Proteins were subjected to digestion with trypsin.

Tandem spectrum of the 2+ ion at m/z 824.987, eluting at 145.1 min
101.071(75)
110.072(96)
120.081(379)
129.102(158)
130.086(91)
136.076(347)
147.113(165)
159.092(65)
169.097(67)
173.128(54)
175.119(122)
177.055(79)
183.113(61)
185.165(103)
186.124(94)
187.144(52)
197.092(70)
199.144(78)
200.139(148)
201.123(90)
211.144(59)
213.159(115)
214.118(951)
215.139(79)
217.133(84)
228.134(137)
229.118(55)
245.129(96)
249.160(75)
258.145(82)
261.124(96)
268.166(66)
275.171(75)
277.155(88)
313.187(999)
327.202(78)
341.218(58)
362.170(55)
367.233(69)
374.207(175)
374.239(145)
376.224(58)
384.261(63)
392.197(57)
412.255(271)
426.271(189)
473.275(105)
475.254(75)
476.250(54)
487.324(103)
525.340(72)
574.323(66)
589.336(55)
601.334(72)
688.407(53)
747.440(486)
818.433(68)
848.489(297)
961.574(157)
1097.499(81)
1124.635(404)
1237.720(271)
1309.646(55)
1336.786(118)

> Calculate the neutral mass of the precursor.
From (m/z − 1.00728) × 2 we get 1647.959 Da.

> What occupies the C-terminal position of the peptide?
Lysine, written K.

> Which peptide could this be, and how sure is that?
- VNVVIYITPYIVQK 0.99

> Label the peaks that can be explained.
147.113	y1
275.171	y2
374.239	y3
487.324	y4
747.440	y6
848.489	y7
961.574	y8
1124.635	y9
1237.720	y10
1336.786	y11
214.118	b2
313.187	b3
412.255	b4
525.340	b5
688.407	b6
129.102	y1-H2O
130.086	y1-NH3
258.145	y2-NH3
197.092	b2-NH3
186.124	a2
384.261	a4
185.165	int VI-CO
187.144	int IT-CO
199.144	int VV
200.139	int VQ-CO
213.159	int VI
215.139	int IT
228.134	int VQ
249.160	int IY-CO
261.124	int PY
277.155	int IY
341.218	int IVQ
362.170	int TPY
374.207	int PYI
376.224	int VIY
426.271	int NVVI
473.275	int PYIV
475.254	int YITP
601.334	int PYIVQ
101.071	Q immonium
136.076	Y immonium